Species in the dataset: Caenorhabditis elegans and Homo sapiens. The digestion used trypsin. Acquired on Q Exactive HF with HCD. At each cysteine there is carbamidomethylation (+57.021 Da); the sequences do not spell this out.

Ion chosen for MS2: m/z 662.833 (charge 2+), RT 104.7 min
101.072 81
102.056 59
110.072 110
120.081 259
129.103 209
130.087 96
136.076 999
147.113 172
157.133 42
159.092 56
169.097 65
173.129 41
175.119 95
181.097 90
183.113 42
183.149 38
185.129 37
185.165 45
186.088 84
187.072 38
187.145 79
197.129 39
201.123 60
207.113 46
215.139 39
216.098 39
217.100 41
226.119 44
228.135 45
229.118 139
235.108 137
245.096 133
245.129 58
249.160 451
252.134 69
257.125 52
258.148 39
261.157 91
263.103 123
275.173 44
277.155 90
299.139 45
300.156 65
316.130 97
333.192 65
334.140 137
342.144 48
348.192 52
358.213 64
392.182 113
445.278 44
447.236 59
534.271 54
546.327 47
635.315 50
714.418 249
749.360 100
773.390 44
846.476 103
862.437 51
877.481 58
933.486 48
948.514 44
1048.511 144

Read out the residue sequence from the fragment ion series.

A precursor at m/z 662.833 with charge 2+ means a neutral mass of 1323.651 Da.

Start at 19.018 (water plus a proton) and follow the y series from the C-terminus:
y1 147.113: +128.095 = K
y2 333.192: +186.079 = W
y3 447.236: +114.044 = N
y4 534.271: +87.035 = S
y5 635.315: +101.044 = T
y6 749.360: +114.045 = N
y7 862.437: +113.077 = L/I
y8 933.486: +71.049 = A
y9 1048.511: +115.025 = D
Going from the last y ion to the whole peptide (MH+): 276.15 = possibly L/I + Y (order not shown)

b ladder, starting at 1.007 for a proton, read from the N-terminus:
b2 277.155: +276.148 = possibly L/I + Y (order not shown)
b3 392.182: +115.027 = D

Partial sequence: <gap 276.148>DALNTSNWK. Each L may be isoleucine.

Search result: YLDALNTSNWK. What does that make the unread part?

The gap of 276.148 is YL, calculated 276.147.
The whole peptide comes to 1323.646 Da, against 1323.651 measured.

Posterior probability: 0.99
Peaks accounted for:
129.10	y1-18
130.09	y1-17
136.08	imm Y
147.11	y1
157.13	internal-AL-28
159.09	imm W
185.13	internal-AL
187.07	internal-DA
201.12	internal-LD-28
216.10	internal-NT
228.14	internal-LN
229.12	internal-LD
249.16	a2
277.16	b2
300.16	internal-LDA
333.19	y2
392.18	b3
447.24	y3
534.27	y4
635.32	y5
749.36	y6
773.39	b7-18
862.44	y7
933.49	y8
1048.51	y9